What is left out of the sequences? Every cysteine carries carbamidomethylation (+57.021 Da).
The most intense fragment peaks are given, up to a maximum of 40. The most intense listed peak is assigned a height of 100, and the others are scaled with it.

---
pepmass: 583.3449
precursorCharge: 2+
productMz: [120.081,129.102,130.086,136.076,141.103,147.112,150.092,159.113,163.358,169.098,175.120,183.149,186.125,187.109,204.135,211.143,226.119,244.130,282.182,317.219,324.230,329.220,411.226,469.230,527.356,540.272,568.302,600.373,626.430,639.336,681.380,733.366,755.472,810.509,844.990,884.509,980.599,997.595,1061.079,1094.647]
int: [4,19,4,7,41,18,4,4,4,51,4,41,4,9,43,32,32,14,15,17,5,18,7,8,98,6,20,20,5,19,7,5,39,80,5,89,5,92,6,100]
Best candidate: APLEEVPLIGK
Certainty: very strong
Not ruled out: -
PTMs: none; Calculated mass: 1164.6754 Da; Precursor error: -0.2 ppm; Matched intensity: 78%; Backbone bonds with an ion: 9 of 10; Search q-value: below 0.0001; Neutral mass: 1164.675 Da; Residues the ladder does not order: P7-L8
Peak annotations:
y1-H2O: 129.102
y1-NH3: 130.086
a2: 141.103
y1: 147.112
b2: 169.098
internal PL-CO: 183.149
y2-H2O: 186.125
y2-NH3: 187.109
y2: 204.135
internal PL: 211.143
b3: 282.182
y3: 317.219
internal PLI: 324.230
b4: 411.226
internal PLEE: 469.230
y5: 527.356
b5: 540.272
internal PLEEV: 568.302
y6: 626.430
b6: 639.336
y7: 755.472
y8: 884.509
y9: 997.595
y10: 1094.647

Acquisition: The study covers Spodoptera frugiperda and Trichoplusia ni. Sample conditions: strain: High Five; material: cells; extract: tryptic peptides, high pH reversed-phase prefractionated; method: MaxQuant Andromeda peak list, HCD FTMS. Proteolysis: trypsin. The software merged each recognised isotope cluster into one peak at charge 1.